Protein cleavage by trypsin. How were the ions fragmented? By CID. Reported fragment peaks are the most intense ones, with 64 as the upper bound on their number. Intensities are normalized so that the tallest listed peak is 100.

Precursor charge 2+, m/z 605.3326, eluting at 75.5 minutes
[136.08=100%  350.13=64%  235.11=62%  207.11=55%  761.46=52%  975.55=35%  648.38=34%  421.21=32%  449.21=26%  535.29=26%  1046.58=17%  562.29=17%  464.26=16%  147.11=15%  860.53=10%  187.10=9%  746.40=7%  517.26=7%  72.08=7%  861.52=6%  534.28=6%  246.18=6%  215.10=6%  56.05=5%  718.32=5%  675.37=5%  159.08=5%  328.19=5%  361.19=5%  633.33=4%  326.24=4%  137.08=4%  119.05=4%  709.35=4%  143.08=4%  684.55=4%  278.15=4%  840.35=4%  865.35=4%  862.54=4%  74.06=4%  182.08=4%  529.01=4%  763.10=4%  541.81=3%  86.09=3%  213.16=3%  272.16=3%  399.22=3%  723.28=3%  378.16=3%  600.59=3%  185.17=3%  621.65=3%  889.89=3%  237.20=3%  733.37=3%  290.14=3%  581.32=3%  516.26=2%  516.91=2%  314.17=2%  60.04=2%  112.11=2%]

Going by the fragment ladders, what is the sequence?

The neutral mass of the precursor (m/z 605.3326, 2+) is 1208.651 Da.

Start at 19.018 (water plus a proton) and follow the y series from the C-terminus:
y1 147.11: +128.09 = K
y2 246.18: +99.07 = V
y4 464.26: +218.08 = possibly A + M(+15.99), or M + S
y5 535.29: +71.03 = A
y6 648.38: +113.09 = L/I
y7 761.46: +113.08 = L/I
y8 860.53: +99.07 = V
y9 975.55: +115.02 = D
y10 1046.58: +71.03 = A
Beyond the last y ion, up to the whole peptide (MH+): 163.08 = Y

b series, read from the N-terminus, starting from a proton (1.007):
b2 235.11: +234.10 = possibly A + Y, or F + S, or H + P
b3 350.13: +115.02 = D
b4 449.21: +99.08 = V
b5 562.29: +113.08 = L/I
b6 675.37: +113.08 = L/I
b7 746.40: +71.03 = A

Result: YADVLLA[218.08 Da]VK, incomplete where a mass is shown. Leu and Ile weigh the same, so both are written L.

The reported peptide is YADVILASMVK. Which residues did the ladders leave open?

SM accounts for the 218.08 gap (calc. 218.073).
Total: 1208.647 Da calculated, 1208.651 Da from the precursor.

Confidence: confident
Fragment annotation: y1 147.11, y2 246.18, y4 464.26, y5 535.29, y6 648.38, y7 761.46, y8 860.53, y9 975.55, y10 1046.58, b2 235.11, b3 350.13, b4 449.21, b5 562.29, b6 675.37, b7 746.40, a2 207.11, a4 421.21, int AS 159.08, int DV 215.10, int LAS 272.16, int VIL 326.24, int DVI 328.19, int ADVI 399.22, immonium S 60.04, immonium V 72.08, immonium L/I 86.09, immonium Y 136.08, immonium Y isotope 137.08